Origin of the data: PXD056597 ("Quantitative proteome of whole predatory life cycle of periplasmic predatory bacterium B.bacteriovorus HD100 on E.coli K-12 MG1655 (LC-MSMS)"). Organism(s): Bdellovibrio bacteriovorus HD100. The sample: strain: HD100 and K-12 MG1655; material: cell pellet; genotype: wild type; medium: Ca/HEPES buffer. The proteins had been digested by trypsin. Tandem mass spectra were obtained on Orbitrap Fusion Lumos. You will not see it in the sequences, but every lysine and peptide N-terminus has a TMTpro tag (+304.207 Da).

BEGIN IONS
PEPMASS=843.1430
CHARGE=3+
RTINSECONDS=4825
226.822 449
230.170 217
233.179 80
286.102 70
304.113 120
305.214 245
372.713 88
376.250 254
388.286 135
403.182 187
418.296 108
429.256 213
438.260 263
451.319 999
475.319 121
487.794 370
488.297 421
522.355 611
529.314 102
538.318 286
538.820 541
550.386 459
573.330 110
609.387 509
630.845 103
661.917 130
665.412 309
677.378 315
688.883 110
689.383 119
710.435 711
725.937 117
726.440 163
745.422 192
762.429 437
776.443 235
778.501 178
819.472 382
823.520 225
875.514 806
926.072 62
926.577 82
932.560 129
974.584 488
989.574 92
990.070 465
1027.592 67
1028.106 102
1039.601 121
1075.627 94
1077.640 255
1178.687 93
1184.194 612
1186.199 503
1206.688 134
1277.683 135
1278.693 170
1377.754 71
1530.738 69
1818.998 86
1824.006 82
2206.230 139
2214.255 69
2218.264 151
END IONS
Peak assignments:
m/z 451.319: y(1)
m/z 522.355: y(2)
m/z 609.387: y(3)
m/z 710.435: y(4)
m/z 823.520: y(5)
m/z 418.296: b(1)
m/z 762.429: b(5)
m/z 875.514: b(6)
m/z 974.584: b(7)
m/z 1075.627: b(8)
m/z 1277.683: b(10)
m/z 286.102: int TSD-H2O
m/z 304.113: int TSD
m/z 403.182: int VTSD
m/z 305.214: tag ion
m/z 1278.693: b(10) isotope
Leading candidate: IADGTIVTSDVADAAITSAK
Assignment confidence: 0.99
Formula: C97[13C]14H189N23[15N]4O38; Precursor error: +1.3 ppm; Explained intensity: 38%; Bonds covered: 11 of 19; Residues whose order the peaks leave open: A2-T5, S9-D10, V11-A15
Likely interfering peptide: AVSDVLKEGEIIDVK [z=3] - b(2) 475.319, y(2) 550.386, y(3) 665.412, b(4) 677.378, b(5) 776.443, y(4) 778.501, y(7) 1077.640, y(8) 1206.688